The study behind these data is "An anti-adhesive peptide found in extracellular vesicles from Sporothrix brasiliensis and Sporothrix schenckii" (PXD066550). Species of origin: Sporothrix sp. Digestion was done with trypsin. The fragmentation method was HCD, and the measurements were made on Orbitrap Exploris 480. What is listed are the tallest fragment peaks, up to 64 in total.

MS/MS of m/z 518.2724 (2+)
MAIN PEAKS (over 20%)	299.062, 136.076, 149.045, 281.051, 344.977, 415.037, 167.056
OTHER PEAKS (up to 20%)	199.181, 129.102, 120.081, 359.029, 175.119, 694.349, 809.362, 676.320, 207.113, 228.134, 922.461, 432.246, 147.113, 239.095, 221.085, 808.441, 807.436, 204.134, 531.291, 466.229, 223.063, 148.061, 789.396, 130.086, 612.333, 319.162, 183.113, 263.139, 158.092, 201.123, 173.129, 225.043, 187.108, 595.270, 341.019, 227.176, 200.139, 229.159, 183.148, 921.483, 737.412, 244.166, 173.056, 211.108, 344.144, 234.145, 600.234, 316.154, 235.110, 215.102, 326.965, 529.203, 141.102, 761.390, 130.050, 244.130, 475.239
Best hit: ILDVEFDGK
Match confidence: 0.99
Chemical formula: C47H74N10O16
Monoisotopic mass: 1034.5284 Da
Error: +1.8 ppm
Share of listed intensity explained: 21%
Bond coverage: 8 of 8
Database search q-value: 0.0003
Neutral mass: 1034.530 Da
Residues whose order the peaks leave open: none
Identified fragments:
120.081: imm F
129.102: y1-H2O
130.086: y1-NH3
147.113: y1
187.108: y2-NH3
199.181: a2
204.134: y2
227.176: b2
319.162: y3
466.229: y4
595.270: y5
676.320: y6-H2O
694.349: y6
809.362: y7
922.461: y8